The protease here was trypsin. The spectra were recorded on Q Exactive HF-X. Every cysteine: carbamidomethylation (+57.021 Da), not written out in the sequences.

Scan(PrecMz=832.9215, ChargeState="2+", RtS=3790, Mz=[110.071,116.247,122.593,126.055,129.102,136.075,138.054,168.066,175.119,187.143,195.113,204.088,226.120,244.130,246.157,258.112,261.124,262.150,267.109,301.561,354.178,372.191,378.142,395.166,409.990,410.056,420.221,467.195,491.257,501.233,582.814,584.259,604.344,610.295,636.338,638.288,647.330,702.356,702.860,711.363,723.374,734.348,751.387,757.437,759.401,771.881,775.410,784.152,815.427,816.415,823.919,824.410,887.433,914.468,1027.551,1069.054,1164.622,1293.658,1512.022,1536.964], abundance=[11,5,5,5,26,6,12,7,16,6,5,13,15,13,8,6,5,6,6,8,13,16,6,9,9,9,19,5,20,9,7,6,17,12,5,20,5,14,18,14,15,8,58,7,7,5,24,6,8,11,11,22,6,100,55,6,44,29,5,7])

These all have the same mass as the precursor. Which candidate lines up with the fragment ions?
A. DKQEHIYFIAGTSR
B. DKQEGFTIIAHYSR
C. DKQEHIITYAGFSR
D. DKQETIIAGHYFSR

DKQEHIYFIAGTSR, labeled A. b and y ions matched: 19 for A, 12 for B, 16 for C and 12 for D.

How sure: 99%
Assigned peaks: imm. H 110.071 | imm. Y 136.075 | y1 175.119 | b2-18 226.120 | b2 244.130 | y2 262.150 | int(EH) 267.109 | b3-18 354.178 | b3 372.191 | int(QEH) 395.166 | y4 420.221 | y5 491.257 | b4 501.233 | y10^2 582.814 | y6 604.344 | a5 610.295 | b5 638.288 | y11^2 647.330 | b12^2 702.356 | y12-17^2 702.860 | y12^2 711.363 | b6-17 734.348 | b6 751.387 | y13^2 775.410 | precursor-18^2 823.919 | precursor-17^2 824.410 | y8 914.468 | y9 1027.551 | y10 1164.622 | y11 1293.658